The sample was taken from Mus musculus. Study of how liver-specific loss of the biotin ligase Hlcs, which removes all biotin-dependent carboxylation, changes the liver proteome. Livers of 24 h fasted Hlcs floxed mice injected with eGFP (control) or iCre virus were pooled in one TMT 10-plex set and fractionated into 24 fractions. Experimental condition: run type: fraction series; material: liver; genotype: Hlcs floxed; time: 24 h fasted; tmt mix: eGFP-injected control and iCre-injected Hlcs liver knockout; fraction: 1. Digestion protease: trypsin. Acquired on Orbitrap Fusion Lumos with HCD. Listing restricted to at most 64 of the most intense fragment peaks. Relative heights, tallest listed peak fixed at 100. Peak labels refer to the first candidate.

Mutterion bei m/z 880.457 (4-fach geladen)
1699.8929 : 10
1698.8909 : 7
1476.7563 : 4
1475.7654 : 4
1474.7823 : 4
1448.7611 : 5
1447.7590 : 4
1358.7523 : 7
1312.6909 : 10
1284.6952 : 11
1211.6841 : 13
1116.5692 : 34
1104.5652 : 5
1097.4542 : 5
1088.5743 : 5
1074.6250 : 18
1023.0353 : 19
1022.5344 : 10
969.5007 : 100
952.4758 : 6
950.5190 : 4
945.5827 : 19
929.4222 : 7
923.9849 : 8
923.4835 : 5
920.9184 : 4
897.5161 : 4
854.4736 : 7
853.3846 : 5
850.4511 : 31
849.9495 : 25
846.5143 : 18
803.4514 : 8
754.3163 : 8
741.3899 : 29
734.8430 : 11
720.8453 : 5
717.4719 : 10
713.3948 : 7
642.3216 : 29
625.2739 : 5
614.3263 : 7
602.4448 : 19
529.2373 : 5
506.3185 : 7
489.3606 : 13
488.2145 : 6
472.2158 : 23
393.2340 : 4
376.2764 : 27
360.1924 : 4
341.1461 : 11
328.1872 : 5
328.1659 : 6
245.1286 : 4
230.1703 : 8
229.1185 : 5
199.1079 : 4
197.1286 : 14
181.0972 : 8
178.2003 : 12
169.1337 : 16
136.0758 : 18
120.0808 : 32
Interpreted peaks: Imm-F (120.0808) | Imm-Y (136.0758) | int. PV-CO (169.1337) | int. PT-H2O (181.0972) | int. PV (197.1286) | int. PT (199.1079) | int. LD (229.1185) | cleaved tag (230.1703) | int. FP (245.1286) | int. VLD (328.1872) | int. PQD (341.1461) | int. PVY (360.1924) | y1 (376.2764) | b4 (472.2158) | int. FPQD (488.2145) | y2 (489.3606) | b5 (529.2373) | y3 (602.4448) | a6 (614.3263) | int. PQDFH (625.2739) | b6 (642.3216) | a7 (713.3948) | y4 (717.4719) | b7 (741.3899) | int. PQDFHE (754.3163) | y5 (846.5143) | y12²⁺ (849.9495) | y12²⁺ iso1 (850.4511) | b8 (854.4736) | y13²⁺ (923.4835) | y13²⁺ iso1 (923.9849) | y6 (945.5827) | b9-NH3 (952.4758) | b9 (969.5007) | y15²⁺ (1022.5344) | y15²⁺ iso1 (1023.0353) | y7 (1074.6250) | a10 (1088.5743) | b10 (1116.5692) | y8 (1211.6841) | a12 (1284.6952) | b12 (1312.6909) | y9 (1358.7523) | a13 (1447.7590) | a13 iso1 (1448.7611) | b13 (1475.7654) | b13 iso1 (1476.7563) | y12 (1698.8909) | y12 iso1 (1699.8929)
Peptide matches:
1. RAEDGIVLDFPVYPTFPQDFHEVEDLIK[TMT6plex] (0.99)
Modified residues: a TMT 6/10/11-plex tag on K28 | Molecular formula: C161[13C]4H245N36[15N]O48 | Calculated mass: 3517.7972 Da | Explained intensity: 88% | Observed mass: 3517.799 Da | Residues whose order the peaks leave open: R1-D4, P11-V12, P14-T15, P17-D19